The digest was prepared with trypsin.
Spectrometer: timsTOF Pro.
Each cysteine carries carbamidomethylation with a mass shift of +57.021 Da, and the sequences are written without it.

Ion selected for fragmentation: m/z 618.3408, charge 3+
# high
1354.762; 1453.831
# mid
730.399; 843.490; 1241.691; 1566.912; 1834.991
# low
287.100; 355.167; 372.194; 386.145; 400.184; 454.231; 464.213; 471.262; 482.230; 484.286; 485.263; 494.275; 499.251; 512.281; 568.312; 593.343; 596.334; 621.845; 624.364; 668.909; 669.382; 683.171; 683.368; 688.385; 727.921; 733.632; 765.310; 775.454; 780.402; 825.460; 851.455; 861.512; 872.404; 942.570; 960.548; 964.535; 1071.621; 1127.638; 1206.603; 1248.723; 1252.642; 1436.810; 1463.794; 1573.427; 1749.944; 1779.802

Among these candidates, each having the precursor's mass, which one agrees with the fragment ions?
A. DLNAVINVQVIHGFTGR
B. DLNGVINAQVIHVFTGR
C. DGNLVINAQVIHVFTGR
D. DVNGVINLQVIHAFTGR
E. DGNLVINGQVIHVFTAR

Best fit: E

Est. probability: 99%
Identified fragments: b3 at 287.100 | b4 at 400.184 | b5-NH3 at 482.230 | y4 at 494.275 | b5 at 499.251 | y5 at 593.343 | y6 at 730.399 | y14-NH3++ at 775.454 | y7 at 843.490 | y10 at 1127.638 | y11 at 1241.691 | y12 at 1354.762 | y13-NH3 at 1436.810 | y13 at 1453.831 | y14 at 1566.912